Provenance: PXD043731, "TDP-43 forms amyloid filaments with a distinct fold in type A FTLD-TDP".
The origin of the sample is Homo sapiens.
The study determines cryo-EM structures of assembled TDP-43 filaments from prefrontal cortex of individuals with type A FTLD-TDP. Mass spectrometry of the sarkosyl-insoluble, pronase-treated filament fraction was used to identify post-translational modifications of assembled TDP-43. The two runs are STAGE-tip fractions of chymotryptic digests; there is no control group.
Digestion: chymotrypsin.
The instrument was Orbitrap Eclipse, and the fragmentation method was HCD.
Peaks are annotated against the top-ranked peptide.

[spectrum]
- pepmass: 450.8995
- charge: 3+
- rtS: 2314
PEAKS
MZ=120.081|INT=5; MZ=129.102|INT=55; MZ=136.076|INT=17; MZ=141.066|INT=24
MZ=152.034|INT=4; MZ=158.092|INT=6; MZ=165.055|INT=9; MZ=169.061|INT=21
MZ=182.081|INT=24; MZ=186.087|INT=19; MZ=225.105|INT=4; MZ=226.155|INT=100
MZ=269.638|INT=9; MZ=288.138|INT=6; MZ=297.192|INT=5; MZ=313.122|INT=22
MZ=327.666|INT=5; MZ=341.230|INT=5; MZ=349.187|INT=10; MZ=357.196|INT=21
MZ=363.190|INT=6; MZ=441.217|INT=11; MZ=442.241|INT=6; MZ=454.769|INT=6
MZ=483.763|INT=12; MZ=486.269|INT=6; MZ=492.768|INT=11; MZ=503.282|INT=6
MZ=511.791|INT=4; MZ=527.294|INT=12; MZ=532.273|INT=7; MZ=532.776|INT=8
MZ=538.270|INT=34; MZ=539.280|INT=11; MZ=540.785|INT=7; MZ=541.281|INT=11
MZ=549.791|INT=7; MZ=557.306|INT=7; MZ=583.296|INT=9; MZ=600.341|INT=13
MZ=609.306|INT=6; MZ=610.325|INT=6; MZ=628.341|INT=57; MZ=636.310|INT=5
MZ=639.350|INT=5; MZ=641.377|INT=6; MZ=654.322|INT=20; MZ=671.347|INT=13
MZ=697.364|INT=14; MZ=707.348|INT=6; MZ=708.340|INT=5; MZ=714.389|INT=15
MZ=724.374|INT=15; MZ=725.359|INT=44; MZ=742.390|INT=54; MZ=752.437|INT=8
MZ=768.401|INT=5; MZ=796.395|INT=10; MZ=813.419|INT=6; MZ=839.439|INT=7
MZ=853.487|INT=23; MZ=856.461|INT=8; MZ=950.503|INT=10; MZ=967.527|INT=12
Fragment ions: 742.39 b7 | 725.36 b7-NH3 | 538.27 y4 | 182.08 y1 | 313.12 y2 | 357.20 int(PKM) | 169.06 b2-NH3 | 654.32 b6-NH3 | 186.09 b2 | 136.08 imm(Y) | 714.39 a7 | 724.37 b7-H2O | 671.35 b6 | 441.22 y3 | 796.40 b8-NH3 | 269.64 y4++ | 532.78 y9++ | 486.27 int(TLRD) | 158.09 a2 | 609.31 y5 | 813.42 b8 | 327.67 b6-NH3++ | 297.19 int(APK)
Peptide: ANTLRDAAPKMY
Confidence in the match: almost certain, 99%
Modified residues: none
Mass error: +0.4 ppm
Intensity explained: 42%
Cleavages seen: 8 of 11
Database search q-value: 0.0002
Organism: Homo sapiens